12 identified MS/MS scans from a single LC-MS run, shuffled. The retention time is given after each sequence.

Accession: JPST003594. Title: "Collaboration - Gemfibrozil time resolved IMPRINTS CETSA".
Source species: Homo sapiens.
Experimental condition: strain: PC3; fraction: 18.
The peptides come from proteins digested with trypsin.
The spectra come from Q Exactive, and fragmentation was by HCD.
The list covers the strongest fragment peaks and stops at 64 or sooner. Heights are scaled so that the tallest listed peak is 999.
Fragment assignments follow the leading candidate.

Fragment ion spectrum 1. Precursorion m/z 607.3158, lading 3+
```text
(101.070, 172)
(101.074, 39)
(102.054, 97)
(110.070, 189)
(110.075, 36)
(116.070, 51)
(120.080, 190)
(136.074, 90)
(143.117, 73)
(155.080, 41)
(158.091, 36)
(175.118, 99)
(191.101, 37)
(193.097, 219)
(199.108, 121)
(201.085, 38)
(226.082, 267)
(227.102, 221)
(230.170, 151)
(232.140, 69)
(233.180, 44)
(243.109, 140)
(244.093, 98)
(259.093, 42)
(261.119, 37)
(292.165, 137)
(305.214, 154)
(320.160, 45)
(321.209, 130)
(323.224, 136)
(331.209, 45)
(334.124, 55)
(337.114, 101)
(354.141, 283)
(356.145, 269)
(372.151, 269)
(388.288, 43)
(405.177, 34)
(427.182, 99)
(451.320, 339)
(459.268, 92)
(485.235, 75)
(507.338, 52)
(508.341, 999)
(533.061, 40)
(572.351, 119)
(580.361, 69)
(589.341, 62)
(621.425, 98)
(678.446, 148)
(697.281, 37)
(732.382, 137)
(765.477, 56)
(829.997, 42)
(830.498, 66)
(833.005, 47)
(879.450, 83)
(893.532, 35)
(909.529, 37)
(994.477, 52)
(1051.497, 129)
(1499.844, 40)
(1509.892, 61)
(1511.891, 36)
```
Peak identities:
- imm Q, 101.070
- a1, 102.054
- b2-H2O, 226.082
- b2, 244.093
- cleaved tag, 305.214
- b3-H2O, 354.141
- int(PEE), 356.145
- b3, 372.151
- int(PEEA), 427.182
- y1, 451.320
- b4, 485.235
- y2, 508.341
- y3, 621.425
- y4, 678.446
- y5, 765.477
- y7, 909.529
Best hit: ENQIPEEAGSSGLGK[TMTpro] - confident
Eluted at 40.1 min

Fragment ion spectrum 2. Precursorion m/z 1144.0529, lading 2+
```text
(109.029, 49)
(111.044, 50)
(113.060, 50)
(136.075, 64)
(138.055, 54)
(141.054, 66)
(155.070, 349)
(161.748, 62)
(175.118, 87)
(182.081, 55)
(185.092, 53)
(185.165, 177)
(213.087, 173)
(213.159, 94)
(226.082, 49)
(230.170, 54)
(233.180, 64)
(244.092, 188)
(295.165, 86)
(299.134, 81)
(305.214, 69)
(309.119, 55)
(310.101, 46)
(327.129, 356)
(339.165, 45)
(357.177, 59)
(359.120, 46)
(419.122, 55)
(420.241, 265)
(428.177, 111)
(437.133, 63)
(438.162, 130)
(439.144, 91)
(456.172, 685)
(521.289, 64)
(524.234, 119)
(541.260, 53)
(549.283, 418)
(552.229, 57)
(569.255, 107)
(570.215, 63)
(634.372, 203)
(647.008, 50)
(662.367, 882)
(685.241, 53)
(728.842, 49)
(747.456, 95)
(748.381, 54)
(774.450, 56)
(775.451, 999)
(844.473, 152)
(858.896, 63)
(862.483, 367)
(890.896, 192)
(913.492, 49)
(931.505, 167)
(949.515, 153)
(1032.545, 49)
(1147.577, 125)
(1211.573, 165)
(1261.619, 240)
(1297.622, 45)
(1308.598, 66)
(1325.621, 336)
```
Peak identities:
- imm Y, 136.075
- y1, 182.081
- int(PD-CO), 185.092
- int(IV-CO), 185.165
- int(PD), 213.087
- int(IV), 213.159
- int(NE-H2O), 226.082
- int(NE), 244.092
- y2, 295.165
- cleaved tag, 305.214
- int(DNP), 327.129
- int(NEI-H2O), 339.165
- int(NEI), 357.177
- int(DNE), 359.120
- b1, 420.241
- int(SSM[Oxidation]D), 437.133
- int(PDNE), 456.172
- a2, 521.289
- b2, 549.283
- int(PDNEI), 569.255
- a3, 634.372
- b3, 662.367
- a4, 747.456
- b4, 775.451
- b5-H2O, 844.473
- b5, 862.483
- b6-H2O, 931.505
- b6, 949.515
- b7-CH4SO, 1032.545
- b8-CH4SO, 1147.577
- b8, 1211.573
- b9-CH4SO, 1261.619
- a9, 1297.622
- b9-NH3, 1308.598
- b9, 1325.621
Best hit: [TMTpro]-DEIISSM[Oxidation]DNPDNEIVLY - confident
Eluted at 71.4 min

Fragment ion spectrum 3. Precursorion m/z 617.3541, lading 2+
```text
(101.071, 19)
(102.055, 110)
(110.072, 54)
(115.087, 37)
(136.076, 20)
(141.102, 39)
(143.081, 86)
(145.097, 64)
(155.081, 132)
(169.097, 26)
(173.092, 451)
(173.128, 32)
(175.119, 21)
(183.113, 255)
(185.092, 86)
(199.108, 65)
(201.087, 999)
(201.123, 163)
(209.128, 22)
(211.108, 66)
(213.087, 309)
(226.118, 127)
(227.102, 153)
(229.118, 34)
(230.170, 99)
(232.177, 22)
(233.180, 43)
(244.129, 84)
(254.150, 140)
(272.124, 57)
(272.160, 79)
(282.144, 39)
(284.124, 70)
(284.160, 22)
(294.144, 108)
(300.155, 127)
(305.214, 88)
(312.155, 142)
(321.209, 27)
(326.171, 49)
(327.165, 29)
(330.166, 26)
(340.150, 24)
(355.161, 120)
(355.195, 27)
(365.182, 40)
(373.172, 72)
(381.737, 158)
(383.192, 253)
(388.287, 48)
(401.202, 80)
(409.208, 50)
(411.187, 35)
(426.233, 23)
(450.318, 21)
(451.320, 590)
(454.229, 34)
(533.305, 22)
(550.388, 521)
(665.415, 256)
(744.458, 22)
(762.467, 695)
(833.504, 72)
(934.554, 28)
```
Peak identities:
- imm E, 102.055
- int(AP-CO), 141.102
- int(AP), 169.097
- a2, 173.092
- int(VT-CO), 173.128
- int(VT-H2O), 183.113
- int(PD-CO), 185.092
- b2, 201.087
- int(VT), 201.123
- int(EV-H2O), 211.108
- int(PD), 213.087
- int(EV), 229.118
- a3, 272.160
- b3-H2O, 282.144
- int(APD), 284.124
- b3, 300.155
- cleaved tag, 305.214
- int(PDV), 312.155
- int(EVT), 330.166
- y4^2+, 381.737
- b4-H2O, 383.192
- b4, 401.202
- y1, 451.320
- b5-H2O, 454.229
- y2, 550.388
- y3, 665.415
- y4-H2O, 744.458
- y4, 762.467
- y5, 833.504
- y6, 934.554
Best hit: AEVTAPDVK[TMTpro] - confident
Eluted at 35.0 min

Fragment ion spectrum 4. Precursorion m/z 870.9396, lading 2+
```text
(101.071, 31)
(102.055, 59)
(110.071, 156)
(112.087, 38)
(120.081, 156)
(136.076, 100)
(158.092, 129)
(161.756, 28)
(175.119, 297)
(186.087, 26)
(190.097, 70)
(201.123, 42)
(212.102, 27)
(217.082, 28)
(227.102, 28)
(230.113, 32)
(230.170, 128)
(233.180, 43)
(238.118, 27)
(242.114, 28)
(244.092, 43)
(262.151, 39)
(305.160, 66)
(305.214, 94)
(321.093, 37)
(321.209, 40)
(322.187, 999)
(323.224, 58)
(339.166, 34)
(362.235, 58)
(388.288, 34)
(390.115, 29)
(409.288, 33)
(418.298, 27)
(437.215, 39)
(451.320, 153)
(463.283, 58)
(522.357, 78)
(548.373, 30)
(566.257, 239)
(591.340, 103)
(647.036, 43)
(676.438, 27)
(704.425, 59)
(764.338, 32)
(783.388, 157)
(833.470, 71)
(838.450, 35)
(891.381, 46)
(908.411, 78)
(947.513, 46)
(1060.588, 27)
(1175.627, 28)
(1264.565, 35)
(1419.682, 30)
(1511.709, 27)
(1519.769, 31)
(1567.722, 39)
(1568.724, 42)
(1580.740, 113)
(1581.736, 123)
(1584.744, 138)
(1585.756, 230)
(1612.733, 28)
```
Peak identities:
- imm Q, 101.071
- imm E, 102.055
- imm R-NH3, 112.087
- imm F, 120.081
- y1-NH3, 158.092
- y1, 175.119
- int(TQ-H2O), 212.102
- int(TQ), 230.113
- int(EN), 244.092
- y2-NH3, 305.160
- cleaved tag, 305.214
- y2, 322.187
- b1, 362.235
- y3, 437.215
- b2, 463.283
- y4, 566.257
- b3, 591.340
- b4, 704.425
- b5, 833.470
- y7-NH3, 891.381
- y7, 908.411
- b6, 947.513
- b7, 1060.588
- b8, 1175.627
- b10, 1419.682
Best hit: [TMTpro]-GTQIENIDEDFR - confident
Eluted at 49.7 min

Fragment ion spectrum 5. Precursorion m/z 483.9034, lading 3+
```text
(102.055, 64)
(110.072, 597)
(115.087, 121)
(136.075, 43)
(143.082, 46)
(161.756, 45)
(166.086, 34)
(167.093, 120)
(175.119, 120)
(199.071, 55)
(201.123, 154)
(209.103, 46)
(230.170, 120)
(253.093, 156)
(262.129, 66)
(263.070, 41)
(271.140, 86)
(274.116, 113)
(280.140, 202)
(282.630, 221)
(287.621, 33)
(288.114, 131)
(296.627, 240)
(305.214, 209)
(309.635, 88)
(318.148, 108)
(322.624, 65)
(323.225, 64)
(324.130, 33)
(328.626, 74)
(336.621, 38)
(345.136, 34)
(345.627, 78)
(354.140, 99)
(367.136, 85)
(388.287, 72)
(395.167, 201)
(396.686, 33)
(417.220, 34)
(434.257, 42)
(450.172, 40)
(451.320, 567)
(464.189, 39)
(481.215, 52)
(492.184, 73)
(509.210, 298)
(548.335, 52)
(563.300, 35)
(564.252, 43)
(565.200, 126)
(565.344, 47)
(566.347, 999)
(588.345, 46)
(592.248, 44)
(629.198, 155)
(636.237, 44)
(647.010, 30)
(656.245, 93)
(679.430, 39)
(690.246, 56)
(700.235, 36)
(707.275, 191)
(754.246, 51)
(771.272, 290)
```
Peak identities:
- imm H, 110.072
- a2, 115.087
- b2, 143.082
- int(AH), 209.103
- int(HD), 253.093
- b3-H2O, 262.129
- int(M[Oxidation]D), 263.070
- b3, 280.140
- cleaved tag, 305.214
- int(AHD), 324.130
- b6^2+, 328.626
- int(HDN), 367.136
- b4, 395.167
- y1, 451.320
- a5, 481.215
- b5-NH3, 492.184
- b5, 509.210
- y2-H2O, 548.335
- y2, 566.347
- b6-CH4SO, 592.248
- b6, 656.245
- y3, 679.430
- b7-CH4SO, 707.275
- b7-NH3, 754.246
- b7, 771.272
Best hit: AAHDNM[Oxidation]DIDK[TMTpro] - confident
Eluted at 21.8 min

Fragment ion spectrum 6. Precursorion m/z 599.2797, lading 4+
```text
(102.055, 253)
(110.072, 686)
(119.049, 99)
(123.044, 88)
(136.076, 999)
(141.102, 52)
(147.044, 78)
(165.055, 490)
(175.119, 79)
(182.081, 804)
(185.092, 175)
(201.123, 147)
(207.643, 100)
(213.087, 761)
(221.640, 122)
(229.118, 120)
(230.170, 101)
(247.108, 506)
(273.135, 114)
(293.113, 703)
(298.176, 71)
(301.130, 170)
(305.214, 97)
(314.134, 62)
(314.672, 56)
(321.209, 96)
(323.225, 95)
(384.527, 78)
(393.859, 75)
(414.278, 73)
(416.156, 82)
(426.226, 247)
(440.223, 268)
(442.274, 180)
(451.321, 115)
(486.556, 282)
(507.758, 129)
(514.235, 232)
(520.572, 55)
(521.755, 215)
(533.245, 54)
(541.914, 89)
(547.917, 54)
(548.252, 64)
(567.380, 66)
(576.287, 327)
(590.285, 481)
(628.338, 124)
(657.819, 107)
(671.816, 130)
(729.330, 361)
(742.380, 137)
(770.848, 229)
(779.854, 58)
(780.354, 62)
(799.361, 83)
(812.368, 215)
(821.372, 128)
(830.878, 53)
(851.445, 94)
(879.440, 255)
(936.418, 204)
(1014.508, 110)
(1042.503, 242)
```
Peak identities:
- imm E, 102.055
- imm H, 110.072
- imm Y, 136.076
- y1, 182.081
- int(PD-CO), 185.092
- int(DI-CO), 201.123
- int(PD), 213.087
- b1^2+, 221.640
- int(DI), 229.118
- int(HY-CO), 273.135
- y2-H2O, 293.113
- int(HY), 301.130
- cleaved tag, 305.214
- int(TPD), 314.134
- b3^2+, 314.672
- b8^3+, 393.859
- a1, 414.278
- int(HYD), 416.156
- b6^2+, 440.223
- b1, 442.274
- b10^3+, 486.556
- b7^2+, 521.755
- b8^2+, 590.285
- b3, 628.338
- b9^2+, 671.816
- b10^2+, 729.330
- b5, 742.380
- b11-H2O^2+, 770.848
- b11^2+, 779.854
- b11^2+ 13C, 780.354
- b12-H2O^2+, 821.372
- a6, 851.445
- b6, 879.440
- b14^2+, 936.418
- a7, 1014.508
- b7, 1042.503
Best hit: [TMTpro]-HGEGGHYHYDTTPDIVEY - confident
Eluted at 38.5 min

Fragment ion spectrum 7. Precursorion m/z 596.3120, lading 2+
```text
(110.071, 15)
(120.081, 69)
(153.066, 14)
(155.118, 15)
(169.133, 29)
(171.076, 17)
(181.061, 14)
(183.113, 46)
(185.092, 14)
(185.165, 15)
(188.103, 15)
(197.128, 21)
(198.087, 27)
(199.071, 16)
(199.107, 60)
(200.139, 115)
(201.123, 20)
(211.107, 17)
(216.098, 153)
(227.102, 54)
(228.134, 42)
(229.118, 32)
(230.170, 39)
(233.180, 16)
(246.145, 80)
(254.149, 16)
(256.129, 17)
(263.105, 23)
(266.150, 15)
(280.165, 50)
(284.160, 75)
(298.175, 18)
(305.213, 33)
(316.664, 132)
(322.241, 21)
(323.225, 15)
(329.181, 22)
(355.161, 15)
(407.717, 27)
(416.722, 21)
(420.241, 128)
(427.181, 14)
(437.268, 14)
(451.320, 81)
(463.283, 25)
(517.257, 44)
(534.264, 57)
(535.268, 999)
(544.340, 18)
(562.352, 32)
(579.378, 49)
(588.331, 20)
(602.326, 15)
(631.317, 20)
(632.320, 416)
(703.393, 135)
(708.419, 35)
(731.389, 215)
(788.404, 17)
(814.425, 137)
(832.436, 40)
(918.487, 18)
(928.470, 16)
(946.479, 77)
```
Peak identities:
- int(PV-CO), 169.133
- int(VT-H2O), 183.113
- int(TN-CO), 188.103
- int(PV), 197.128
- int(TN-H2O), 198.087
- int(VT), 201.123
- int(TN), 216.098
- y2-H2O, 228.134
- y2-NH3, 229.118
- y2, 246.145
- int(PVT-H2O), 280.165
- int(PVT), 298.175
- cleaved tag, 305.213
- int(TNL), 329.181
- b1, 420.241
- b2-H2O, 517.257
- b2, 535.268
- b3, 632.320
- a4, 703.393
- b4, 731.389
- b5-H2O, 814.425
- b5, 832.436
- a6, 918.487
- b6-H2O, 928.470
- b6, 946.479
Best hit: [TMTpro]-DDPVTNLN - confident
Eluted at 46.2 min

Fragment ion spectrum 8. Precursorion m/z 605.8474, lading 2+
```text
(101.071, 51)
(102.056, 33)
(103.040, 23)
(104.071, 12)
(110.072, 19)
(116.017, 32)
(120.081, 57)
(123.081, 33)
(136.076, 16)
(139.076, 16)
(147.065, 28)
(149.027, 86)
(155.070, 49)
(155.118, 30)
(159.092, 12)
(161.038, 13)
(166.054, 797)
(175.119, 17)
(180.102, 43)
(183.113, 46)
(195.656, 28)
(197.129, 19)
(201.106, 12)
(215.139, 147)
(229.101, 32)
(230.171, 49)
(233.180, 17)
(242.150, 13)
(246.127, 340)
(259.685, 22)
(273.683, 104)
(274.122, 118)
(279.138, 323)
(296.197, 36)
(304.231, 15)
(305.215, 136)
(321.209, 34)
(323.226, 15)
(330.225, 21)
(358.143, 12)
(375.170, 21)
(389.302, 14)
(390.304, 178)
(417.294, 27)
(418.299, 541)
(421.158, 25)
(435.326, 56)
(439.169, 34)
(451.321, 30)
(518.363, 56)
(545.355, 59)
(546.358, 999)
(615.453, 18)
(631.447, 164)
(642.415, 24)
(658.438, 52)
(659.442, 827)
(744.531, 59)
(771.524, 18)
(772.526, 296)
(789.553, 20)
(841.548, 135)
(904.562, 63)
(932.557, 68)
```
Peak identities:
- imm Q, 101.071
- y1-CH4SO, 102.056
- y1, 166.054
- y2-CH4SO, 215.139
- int(QL), 242.150
- int(LC[Carbamidomethyl]-CO), 246.127
- int(LC[Carbamidomethyl]), 274.122
- y2, 279.138
- cleaved tag, 305.215
- y3-CH4SO, 375.170
- a1, 390.304
- b1, 418.299
- y3-H2O, 421.158
- y3, 439.169
- a2, 518.363
- b2, 546.358
- a3, 631.447
- b3-NH3, 642.415
- b3, 659.442
- a4, 744.531
- b4, 772.526
- a5, 904.562
- b5, 932.557
Best hit: [TMTpro]-IQLLC[Carbamidomethyl]LM[Oxidation] - confident
Eluted at 72.4 min

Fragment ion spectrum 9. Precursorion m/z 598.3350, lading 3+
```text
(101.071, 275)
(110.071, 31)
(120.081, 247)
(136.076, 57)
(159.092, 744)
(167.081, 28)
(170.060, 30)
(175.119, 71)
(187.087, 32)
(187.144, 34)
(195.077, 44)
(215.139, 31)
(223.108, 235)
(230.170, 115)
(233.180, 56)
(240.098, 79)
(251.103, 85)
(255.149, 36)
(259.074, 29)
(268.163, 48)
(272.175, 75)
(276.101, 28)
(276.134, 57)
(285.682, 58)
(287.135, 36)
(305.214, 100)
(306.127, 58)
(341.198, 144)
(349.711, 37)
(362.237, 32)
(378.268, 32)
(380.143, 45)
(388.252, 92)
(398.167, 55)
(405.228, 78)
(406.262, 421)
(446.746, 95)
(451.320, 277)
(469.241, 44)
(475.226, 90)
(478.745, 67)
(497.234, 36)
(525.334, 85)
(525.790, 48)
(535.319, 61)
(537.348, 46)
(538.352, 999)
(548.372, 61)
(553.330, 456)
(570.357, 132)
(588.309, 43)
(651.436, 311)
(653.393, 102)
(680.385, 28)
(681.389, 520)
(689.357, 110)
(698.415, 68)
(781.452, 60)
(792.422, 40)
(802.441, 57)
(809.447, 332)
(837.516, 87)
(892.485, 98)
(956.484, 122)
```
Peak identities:
- imm Q, 101.071
- imm F, 120.081
- imm W, 159.092
- int(QM[Oxidation]), 276.101
- int(FQ), 276.134
- cleaved tag, 305.214
- a1, 378.268
- b1, 406.262
- y1, 451.320
- a2, 525.334
- b2-H2O, 535.319
- y2, 538.352
- b2, 553.330
- y3, 651.436
- a3, 653.393
- b3, 681.389
- a4, 781.452
- b4-NH3, 792.422
- b4, 809.447
- y4, 837.516
- b5-CH4SO, 892.485
- b5, 956.484
Best hit: [TMTpro]-TFQQM[Oxidation]WISK[TMTpro] - confident
Eluted at 53.3 min

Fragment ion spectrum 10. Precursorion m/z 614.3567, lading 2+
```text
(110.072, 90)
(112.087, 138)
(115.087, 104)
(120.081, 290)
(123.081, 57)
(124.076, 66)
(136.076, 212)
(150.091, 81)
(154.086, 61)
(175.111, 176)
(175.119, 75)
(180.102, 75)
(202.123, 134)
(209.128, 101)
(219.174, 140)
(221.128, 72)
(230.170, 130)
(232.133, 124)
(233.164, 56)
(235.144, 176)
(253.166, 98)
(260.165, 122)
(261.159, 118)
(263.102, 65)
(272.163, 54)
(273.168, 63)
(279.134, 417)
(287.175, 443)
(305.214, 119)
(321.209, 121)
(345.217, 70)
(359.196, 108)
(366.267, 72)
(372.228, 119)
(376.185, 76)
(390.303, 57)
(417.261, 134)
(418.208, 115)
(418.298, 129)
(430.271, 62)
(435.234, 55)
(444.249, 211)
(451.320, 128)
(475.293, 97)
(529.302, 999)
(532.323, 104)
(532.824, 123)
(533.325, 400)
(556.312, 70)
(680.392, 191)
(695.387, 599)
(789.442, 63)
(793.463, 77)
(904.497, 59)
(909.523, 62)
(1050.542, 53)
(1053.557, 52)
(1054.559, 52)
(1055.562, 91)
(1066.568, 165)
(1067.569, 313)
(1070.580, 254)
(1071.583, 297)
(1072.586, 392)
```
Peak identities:
- imm R-NH3, 112.087
- imm F, 120.081
- imm Y, 136.076
- y2, 279.134
- cleaved tag, 305.214
- int(DFL), 376.185
- a1, 390.303
- int(FLR), 417.261
- y3-NH3, 418.208
- b1, 418.298
- y3, 435.234
- b5^2+, 475.293
- b2, 533.325
- b3, 680.392
- y5, 695.387
Best hit: [TMTpro]-LDFLRPY - probable
Eluted at 63.6 min

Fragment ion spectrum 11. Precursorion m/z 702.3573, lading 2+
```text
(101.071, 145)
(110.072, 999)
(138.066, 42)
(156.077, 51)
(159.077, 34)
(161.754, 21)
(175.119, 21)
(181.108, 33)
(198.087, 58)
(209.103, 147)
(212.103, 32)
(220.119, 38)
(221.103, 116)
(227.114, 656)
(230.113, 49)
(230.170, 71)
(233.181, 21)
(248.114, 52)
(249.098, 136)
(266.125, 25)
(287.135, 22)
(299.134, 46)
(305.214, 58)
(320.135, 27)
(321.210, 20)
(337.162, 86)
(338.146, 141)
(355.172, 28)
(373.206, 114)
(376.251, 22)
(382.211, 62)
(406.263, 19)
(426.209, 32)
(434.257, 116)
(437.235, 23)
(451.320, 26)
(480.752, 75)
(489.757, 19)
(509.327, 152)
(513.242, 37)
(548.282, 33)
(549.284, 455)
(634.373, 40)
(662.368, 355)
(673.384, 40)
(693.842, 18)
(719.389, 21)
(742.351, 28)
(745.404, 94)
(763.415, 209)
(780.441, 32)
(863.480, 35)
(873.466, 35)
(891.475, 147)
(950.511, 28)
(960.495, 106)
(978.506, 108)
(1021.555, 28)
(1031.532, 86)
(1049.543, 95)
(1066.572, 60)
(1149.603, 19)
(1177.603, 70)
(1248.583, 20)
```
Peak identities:
- imm Q, 101.071
- imm H, 110.072
- int(SA), 159.077
- y2-H2O, 209.103
- int(TQ-H2O), 212.103
- y2, 227.114
- int(TQ), 230.113
- int(QH), 266.125
- int(QSA), 287.135
- cleaved tag, 305.214
- y3-H2O, 337.162
- y3-NH3, 338.146
- y3, 355.172
- a1, 406.263
- y4, 426.209
- b1, 434.257
- y5, 513.242
- b2, 549.284
- a3, 634.373
- b3, 662.368
- parent-NH3^2+, 693.842
- y7, 742.351
- b4-H2O, 745.404
- b4, 763.415
- a5, 863.480
- b5-H2O, 873.466
- b5, 891.475
- a6, 950.511
- b6-H2O, 960.495
- b6, 978.506
- a7, 1021.555
- b7-H2O, 1031.532
- b7, 1049.543
- a8, 1149.603
- b8, 1177.603
Best hit: [TMTpro]-EDITQSAQHA - confident
Eluted at 31.8 min

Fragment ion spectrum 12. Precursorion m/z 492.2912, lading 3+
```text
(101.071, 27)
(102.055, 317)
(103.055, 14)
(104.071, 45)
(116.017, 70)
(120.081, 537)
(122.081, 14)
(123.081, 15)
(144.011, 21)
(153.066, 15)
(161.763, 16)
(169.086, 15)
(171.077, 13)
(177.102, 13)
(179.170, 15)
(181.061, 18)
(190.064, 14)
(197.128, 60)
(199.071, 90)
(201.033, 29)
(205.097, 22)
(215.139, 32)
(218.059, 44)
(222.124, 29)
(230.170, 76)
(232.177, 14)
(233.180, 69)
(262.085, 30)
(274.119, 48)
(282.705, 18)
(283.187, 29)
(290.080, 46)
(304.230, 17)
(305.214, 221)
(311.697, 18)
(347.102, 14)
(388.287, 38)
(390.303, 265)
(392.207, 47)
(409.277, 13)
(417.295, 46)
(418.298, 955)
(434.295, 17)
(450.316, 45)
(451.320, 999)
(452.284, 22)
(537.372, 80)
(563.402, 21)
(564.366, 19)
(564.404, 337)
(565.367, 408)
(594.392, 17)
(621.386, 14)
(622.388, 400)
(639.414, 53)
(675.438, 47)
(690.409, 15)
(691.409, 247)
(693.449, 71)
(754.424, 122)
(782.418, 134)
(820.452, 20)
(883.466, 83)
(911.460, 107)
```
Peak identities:
- imm E, 102.055
- imm F, 120.081
- int(FG-CO), 177.102
- int(GC[Carbamidomethyl]-CO), 190.064
- int(FG), 205.097
- int(GC[Carbamidomethyl]), 218.059
- int(C[Carbamidomethyl]E-CO), 262.085
- y2^2+, 282.705
- int(C[Carbamidomethyl]E), 290.080
- cleaved tag, 305.214
- int(GC[Carbamidomethyl]E), 347.102
- a1, 390.303
- b1, 418.298
- y1-NH3, 434.295
- y1, 451.320
- a2, 537.372
- y2, 564.404
- b2, 565.367
- a3, 594.392
- b3, 622.388
- y3-H2O, 675.438
- y3, 693.449
- a4, 754.424
- b4, 782.418
- a5, 883.466
- b5, 911.460
Best hit: [TMTpro]-LFGC[Carbamidomethyl]ELK[TMTpro] - confident
Eluted at 55.6 min